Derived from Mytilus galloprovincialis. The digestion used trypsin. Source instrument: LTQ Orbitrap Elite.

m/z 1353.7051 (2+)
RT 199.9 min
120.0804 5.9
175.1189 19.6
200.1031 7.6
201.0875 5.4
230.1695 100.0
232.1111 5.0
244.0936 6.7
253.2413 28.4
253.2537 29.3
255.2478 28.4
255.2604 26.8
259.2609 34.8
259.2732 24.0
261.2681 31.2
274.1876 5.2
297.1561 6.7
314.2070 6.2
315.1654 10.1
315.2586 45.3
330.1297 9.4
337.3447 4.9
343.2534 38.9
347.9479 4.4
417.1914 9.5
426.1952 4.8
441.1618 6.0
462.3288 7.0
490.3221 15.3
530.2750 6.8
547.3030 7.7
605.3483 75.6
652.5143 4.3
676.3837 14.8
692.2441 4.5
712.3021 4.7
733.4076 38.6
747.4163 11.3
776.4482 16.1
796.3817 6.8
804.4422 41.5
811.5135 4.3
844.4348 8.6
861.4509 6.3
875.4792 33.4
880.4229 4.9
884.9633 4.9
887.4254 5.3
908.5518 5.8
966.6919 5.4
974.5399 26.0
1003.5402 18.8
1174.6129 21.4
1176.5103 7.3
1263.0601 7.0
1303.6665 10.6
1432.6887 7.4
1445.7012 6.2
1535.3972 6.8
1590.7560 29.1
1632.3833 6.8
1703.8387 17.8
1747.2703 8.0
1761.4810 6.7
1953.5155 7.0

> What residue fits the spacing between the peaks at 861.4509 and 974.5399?
The spacing of 113.0890 matches leucine or isoleucine (L/I), whose residue mass is 113.0841.

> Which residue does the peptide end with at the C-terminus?
Arginine (R).

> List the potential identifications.
(tmt)-IFDAGAAQLGTEEAEINSILC(cam)VR
Confidence in the match: 99%

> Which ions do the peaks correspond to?
y1+ (175.1189), y2+ (274.1876), y4+ (547.3030), y6+ (747.4163), y7+ (861.4509), y8+ (974.5399), y10+ (1174.6129), y11+ (1303.6665), y12+ (1432.6887), y14+ (1590.7560), y15+ (1703.8387), b1+ (343.2534), b2+ (490.3221), b3+ (605.3483), b4+ (676.3837), b5+ (733.4076), b6+ (804.4422), b7+ (875.4792), b8+ (1003.5402), y3-NH3+ (417.1914), y4-NH3+ (530.2750), y7-NH3+ (844.4348), a1+ (315.2586), a2+ (462.3288), a6+ (776.4482), int AQ (200.1031), int EA (201.0875), int DAG (244.0936), int INS-H2O (297.1561), int SIL (314.2070), int INS (315.1654), int EEA (330.1297), F immonium (120.0804), tag ion (230.1695)

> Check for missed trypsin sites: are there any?
No site was missed.

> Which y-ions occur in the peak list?
y1, y2, y4, y6, y7, y8, y10, y11, y12, y14 and y15.

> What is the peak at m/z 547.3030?
m/z 547.3030, ion y4+, the last 4 residues (LCVR), charge 1+.